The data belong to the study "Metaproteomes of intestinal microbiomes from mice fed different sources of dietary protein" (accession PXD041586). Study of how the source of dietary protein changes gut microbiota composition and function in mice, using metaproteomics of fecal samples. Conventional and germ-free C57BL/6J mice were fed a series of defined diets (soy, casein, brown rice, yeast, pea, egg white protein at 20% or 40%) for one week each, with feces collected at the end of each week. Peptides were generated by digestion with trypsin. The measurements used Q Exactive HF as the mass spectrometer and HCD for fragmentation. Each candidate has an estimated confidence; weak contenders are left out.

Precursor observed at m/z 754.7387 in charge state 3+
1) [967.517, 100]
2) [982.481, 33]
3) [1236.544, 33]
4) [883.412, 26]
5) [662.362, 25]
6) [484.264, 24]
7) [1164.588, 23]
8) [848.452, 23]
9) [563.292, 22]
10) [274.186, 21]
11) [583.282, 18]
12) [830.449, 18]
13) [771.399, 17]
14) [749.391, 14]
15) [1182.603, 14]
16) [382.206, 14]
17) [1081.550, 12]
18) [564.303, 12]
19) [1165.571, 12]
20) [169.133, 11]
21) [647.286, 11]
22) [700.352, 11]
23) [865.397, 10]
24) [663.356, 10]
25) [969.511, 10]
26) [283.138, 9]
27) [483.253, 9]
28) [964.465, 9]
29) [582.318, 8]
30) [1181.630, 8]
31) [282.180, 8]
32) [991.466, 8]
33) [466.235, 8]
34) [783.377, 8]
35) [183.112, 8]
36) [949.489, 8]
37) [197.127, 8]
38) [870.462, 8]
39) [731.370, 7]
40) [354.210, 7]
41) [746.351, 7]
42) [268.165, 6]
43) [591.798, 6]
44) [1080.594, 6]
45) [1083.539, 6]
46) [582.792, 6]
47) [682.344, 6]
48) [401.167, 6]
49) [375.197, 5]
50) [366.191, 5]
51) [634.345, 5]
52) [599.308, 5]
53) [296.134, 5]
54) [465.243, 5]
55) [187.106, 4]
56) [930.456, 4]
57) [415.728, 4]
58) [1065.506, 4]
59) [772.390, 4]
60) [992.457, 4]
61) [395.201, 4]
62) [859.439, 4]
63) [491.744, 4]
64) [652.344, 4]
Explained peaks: 599.308 y6; 700.352 y7; 771.399 y8; 870.462 y9; 967.517 y10; 484.264 y10++; 1080.594 y11; 1181.630 y12; 283.138 b3; 382.206 b4; 483.253 b5; 582.318 b6; 883.412 b9; 982.481 b10; 1081.550 b11; 1182.603 b12; 682.344 y7-H2O; 949.489 y10-H2O; 465.243 b5-H2O; 466.235 b5-NH3; 564.303 b6-H2O; 865.397 b9-H2O; 964.465 b10-H2O; 1164.588 b12-H2O; 1165.571 b12-NH3; 354.210 a4; 169.133 internal PV-CO; 187.106 internal VS; 197.127 internal PV; 268.165 internal PVA; 296.134 internal TGH; 395.201 internal TGHV; 401.167 internal VDGE; 563.292 internal PVATGH
Assignment: GPQVTVDGEVVTLPVATGHVSVT
Conf.: 99%
Competing matches: none in contention
Molecular formula: C99H164N26O34 | Calculated mass: 2261.1903 Da | Mass error: +1.7 ppm | Explained intensity: 61% | Backbone bonds with an ion: 13 of 22 | Source protein: Mucin-2 (Fcgbp, E9Q9C6) | Position in protein: 2102-2124 | Neutral mass: 2261.194 Da